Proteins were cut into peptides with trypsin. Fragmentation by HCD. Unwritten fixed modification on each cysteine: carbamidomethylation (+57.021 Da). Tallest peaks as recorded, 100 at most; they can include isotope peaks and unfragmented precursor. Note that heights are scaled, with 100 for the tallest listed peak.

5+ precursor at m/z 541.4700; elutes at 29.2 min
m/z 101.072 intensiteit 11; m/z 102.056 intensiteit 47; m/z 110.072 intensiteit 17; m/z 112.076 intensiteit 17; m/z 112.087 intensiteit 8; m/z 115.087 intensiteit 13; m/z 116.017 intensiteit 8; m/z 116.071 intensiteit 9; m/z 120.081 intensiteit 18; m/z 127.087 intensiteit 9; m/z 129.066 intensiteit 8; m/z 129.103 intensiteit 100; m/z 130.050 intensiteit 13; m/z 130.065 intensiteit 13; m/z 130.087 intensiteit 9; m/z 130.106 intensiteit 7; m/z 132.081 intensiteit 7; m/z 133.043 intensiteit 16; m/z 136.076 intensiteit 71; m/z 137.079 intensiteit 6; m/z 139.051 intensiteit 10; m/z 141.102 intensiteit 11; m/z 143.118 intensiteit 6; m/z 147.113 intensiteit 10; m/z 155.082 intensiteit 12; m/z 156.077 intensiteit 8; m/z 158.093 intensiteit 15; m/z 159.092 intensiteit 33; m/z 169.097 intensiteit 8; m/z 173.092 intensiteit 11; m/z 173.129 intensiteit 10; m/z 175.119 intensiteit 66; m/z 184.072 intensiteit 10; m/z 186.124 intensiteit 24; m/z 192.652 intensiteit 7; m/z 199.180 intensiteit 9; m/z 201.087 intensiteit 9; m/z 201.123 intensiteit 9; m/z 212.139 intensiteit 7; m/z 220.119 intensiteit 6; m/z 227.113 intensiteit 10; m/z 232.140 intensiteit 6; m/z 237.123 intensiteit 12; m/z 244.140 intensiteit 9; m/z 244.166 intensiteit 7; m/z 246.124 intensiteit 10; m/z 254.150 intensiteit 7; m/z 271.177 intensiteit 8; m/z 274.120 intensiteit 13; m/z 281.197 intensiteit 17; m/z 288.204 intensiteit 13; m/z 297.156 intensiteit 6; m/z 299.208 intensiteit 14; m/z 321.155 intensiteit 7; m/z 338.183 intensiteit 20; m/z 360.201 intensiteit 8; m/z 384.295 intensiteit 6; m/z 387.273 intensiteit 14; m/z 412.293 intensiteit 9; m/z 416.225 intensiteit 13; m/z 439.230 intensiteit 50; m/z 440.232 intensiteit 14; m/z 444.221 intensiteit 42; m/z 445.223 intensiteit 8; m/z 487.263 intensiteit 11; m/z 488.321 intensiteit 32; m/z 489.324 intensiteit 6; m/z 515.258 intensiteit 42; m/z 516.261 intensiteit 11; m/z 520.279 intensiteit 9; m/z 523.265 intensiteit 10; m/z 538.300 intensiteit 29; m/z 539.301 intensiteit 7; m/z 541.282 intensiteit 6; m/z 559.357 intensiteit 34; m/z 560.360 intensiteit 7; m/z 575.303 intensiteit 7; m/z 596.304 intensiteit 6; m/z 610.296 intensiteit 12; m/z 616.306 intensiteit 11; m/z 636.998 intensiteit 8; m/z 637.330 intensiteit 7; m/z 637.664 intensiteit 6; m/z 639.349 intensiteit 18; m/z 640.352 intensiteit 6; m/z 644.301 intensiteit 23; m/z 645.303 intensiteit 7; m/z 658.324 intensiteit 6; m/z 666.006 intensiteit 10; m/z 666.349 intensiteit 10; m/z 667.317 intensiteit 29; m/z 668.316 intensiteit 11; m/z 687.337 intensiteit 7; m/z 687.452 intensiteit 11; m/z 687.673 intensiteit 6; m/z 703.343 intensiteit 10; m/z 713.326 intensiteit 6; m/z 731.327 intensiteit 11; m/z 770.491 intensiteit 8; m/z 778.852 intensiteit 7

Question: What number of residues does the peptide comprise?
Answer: The peptide is 22 residues long.

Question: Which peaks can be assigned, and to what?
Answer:
* 175.12 = y1 +R
* 288.20 = y2 +I
* 387.27 = y3 +V
* 488.32 = y4 +T
* 559.36 = y5 +A
* 687.45 = y6 +K
* 596.30 = y14^3
* 658.32 = y15^3 +W
* 687.34 = y16^3 +S
* 244.14 = b2 +SR
* 158.09 = b3^2 +A
* 444.22 = b4 +E
* 515.26 = b5 +A
* 644.30 = b6 +E
* 731.33 = b7 +S
* 271.18 = y2-NH3
* 770.49 = y7-CH4SO
* 227.11 = b2-NH3
* 713.33 = b7-H2O
* 416.23 = a4
* 487.26 = a5
* 616.31 = a6
* 703.34 = a7
* 102.06 = imm E
* 112.09 = imm R-NH3
* 133.04 = imm C(cam)
* 136.08 = imm Y
* 159.09 = imm W
* 137.08 = imm Y+i
* 445.22 = b4+i
* 489.32 = y4+i
* 516.26 = b5+i
* 560.36 = y5+i
* 645.30 = b6+i
* 687.67 = y16^3+i

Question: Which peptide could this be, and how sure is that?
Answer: SRAEAESWYRSKCEEM[+15.9949]KATVIR
Posterior probability: 90%
Close rivals: none in contention

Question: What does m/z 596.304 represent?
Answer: You are looking at y14^3 at m/z 596.304, which corresponds to the last 14 residues (YRSKCEEMKATVIR), charge 3+.